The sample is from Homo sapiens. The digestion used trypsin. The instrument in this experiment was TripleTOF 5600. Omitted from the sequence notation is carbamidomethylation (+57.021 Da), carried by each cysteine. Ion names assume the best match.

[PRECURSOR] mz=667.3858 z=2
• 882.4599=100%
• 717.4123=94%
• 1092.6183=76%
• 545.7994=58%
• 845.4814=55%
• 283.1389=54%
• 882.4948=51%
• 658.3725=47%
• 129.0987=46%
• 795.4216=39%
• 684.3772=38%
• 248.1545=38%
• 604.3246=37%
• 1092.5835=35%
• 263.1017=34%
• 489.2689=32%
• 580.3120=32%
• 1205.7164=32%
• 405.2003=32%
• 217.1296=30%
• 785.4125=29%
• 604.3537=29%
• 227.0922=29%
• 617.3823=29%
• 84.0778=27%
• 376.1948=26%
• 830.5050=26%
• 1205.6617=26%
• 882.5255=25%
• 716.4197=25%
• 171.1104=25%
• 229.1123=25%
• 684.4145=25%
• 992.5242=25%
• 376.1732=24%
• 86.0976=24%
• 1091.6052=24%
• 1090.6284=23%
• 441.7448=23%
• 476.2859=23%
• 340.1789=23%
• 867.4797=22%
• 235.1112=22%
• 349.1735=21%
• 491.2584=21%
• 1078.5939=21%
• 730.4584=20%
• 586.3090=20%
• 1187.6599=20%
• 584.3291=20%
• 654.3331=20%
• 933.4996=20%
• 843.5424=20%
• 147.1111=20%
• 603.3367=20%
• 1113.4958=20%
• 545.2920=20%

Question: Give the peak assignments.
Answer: {"86.0976": "L/I immonium", "147.1111": "y1", "248.1545": "y2", "340.1789": "b3-NH3", "489.2689": "internal LDFI", "586.3090": "y5-H2O", "603.3367": "y10^2", "604.3246": "y5", "658.3725": "precursor-H2O^2", "717.4123": "y6", "730.4584": "b6", "830.5050": "y7", "843.5424": "b7", "1092.5835": "y9", "1187.6599": "b10", "1205.6617": "y10"}

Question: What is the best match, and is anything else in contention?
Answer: {"KLDFIILNETK": "99%"}

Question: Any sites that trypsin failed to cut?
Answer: It contains 1, located after K1.

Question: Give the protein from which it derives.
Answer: Dipeptidyl peptidase 4 (DPP4, P27487), residues 513 to 523.

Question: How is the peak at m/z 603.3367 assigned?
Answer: At m/z 603.3367: y10^2, corresponding to the last 10 residues (LDFIILNETK), charge 2+.

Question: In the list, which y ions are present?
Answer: y1, y2, y5, y6, y7, y9 and y10.